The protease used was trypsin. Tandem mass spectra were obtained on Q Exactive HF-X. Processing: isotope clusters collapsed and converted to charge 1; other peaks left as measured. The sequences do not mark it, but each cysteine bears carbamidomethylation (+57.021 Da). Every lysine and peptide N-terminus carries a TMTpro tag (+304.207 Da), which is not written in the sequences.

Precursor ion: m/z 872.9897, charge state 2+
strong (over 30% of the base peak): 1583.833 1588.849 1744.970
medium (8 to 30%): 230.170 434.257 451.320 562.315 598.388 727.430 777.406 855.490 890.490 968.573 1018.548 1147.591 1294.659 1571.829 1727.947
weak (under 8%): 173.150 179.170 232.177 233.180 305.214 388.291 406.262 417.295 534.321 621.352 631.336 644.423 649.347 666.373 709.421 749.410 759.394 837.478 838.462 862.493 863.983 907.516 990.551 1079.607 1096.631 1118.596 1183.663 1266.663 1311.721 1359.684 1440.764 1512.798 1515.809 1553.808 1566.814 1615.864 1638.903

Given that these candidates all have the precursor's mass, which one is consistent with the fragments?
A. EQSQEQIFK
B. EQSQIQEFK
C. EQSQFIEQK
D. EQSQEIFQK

B, that is, EQSQIQEFK. Matched b and y ions stand at 12 for A, 16 for B, 10 for C and 10 for D.

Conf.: 99%
Assignments: 451.320 -> y1; 598.388 -> y2; 727.430 -> y3; 855.490 -> y4; 968.573 -> y5; 1096.631 -> y6; 1183.663 -> y7; 1311.721 -> y8; 434.257 -> b1; 562.315 -> b2; 649.347 -> b3; 777.406 -> b4; 890.490 -> b5; 1018.548 -> b6; 1147.591 -> b7; 1294.659 -> b8; 709.421 -> y3-H2O; 837.478 -> y4-H2O; 838.462 -> y4-NH3; 1079.607 -> y6-NH3; 631.336 -> b3-H2O; 759.394 -> b4-H2O; 406.262 -> a1; 534.321 -> a2; 621.352 -> a3; 749.410 -> a4; 862.493 -> a5; 990.551 -> a6; 1266.663 -> a8; 863.983 -> precursor-H2O²⁺; 1744.970 -> precursor; 305.214 -> intact tag